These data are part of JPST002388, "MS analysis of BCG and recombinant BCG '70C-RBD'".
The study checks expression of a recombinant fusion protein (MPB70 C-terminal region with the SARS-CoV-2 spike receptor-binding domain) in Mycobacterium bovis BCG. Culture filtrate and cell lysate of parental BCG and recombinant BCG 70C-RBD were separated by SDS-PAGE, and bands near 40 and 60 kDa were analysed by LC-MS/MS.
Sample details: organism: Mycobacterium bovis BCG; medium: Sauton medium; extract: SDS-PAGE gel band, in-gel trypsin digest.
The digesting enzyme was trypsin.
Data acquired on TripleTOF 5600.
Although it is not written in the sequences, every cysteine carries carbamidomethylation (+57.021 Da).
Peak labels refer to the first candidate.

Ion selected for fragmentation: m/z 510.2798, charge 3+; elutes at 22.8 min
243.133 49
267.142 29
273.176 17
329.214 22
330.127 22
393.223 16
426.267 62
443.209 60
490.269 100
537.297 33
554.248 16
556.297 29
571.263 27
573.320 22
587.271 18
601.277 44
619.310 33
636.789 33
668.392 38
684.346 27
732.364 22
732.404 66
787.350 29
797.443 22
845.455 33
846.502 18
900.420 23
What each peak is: 393.223 is y3; 490.269 is y4; 619.310 is y5; 732.404 is y6; 243.133 is b2; 443.209 is b4; 556.297 is b5; 684.346 is b6; 797.443 is b7; 426.267 is y4-CH4SO; 330.127 is internal-EEA
Best candidate: LEEALQILEPM[+15.9949]VK
Posterior probability: 99%
Calculated monoisotopic mass: 1527.8218 Da
Backbone bonds with an ion: 8 of 12
Residues the ladder does not order: L1-E2, E3-A4, M11-K13